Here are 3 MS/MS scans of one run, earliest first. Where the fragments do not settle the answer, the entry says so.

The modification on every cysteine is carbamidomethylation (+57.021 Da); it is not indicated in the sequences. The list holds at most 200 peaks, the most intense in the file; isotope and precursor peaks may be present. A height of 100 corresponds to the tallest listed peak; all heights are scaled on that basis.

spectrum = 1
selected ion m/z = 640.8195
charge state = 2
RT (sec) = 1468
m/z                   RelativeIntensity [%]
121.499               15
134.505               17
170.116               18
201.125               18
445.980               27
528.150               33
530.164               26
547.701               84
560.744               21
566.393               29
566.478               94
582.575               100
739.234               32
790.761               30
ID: no reliable match

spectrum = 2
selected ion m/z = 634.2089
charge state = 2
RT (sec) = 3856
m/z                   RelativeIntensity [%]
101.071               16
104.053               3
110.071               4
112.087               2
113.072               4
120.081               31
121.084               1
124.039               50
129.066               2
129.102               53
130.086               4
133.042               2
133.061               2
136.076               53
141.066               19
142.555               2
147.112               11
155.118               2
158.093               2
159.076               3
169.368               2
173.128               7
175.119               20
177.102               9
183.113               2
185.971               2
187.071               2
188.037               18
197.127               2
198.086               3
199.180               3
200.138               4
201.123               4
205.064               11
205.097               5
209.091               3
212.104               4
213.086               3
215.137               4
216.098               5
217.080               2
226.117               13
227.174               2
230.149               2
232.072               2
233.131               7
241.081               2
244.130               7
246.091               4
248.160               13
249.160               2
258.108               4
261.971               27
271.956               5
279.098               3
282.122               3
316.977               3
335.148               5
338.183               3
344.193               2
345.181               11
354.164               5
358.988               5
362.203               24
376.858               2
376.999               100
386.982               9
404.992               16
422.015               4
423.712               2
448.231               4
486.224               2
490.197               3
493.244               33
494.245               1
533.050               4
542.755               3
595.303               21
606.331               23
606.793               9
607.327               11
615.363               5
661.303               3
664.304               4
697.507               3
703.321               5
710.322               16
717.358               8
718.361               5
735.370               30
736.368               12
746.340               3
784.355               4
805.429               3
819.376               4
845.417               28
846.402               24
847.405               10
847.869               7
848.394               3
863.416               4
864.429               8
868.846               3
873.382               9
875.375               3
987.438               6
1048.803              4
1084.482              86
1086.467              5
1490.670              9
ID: unassigned
Seems to contain ions of: GM(ox)GFYDKPNYDFICR/3 at m/z 633.61, with y1 175.119, b2 205.064, y2 335.148, y3 448.231, y4 595.303, y7 987.438, y8 1084.482, y11 1490.670

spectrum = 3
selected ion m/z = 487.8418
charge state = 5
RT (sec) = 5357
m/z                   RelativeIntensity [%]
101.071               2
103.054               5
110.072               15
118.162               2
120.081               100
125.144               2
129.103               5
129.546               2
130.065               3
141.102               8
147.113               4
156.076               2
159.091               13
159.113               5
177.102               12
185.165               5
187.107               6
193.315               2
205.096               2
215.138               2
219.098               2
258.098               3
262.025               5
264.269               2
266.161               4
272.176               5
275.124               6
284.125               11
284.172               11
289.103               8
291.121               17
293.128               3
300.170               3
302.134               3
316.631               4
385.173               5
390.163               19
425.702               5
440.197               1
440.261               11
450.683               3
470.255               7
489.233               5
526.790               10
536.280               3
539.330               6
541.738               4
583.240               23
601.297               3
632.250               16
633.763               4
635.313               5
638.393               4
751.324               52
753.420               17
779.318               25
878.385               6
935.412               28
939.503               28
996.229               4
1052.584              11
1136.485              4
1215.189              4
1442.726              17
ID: not identified

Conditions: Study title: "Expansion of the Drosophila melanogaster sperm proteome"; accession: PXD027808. The sample was sourced from Drosophila melanogaster. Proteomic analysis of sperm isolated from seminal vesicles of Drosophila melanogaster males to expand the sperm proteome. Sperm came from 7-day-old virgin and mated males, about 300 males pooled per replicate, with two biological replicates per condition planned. Sperm in LDS buffer with reducing agent, 1D SDS-PAGE, in-gel trypsin digestion; nano C18 EASY-spray column, 120 min acetonitrile gradient; Q Exactive, data-dependent Top 20 MS/MS. Conditions of this sample: strain: w1118; material: sperm from seminal vesicles; time: 7 days old; medium: cornmeal medium. The digestion used trypsin. Spectra were acquired on Q Exactive.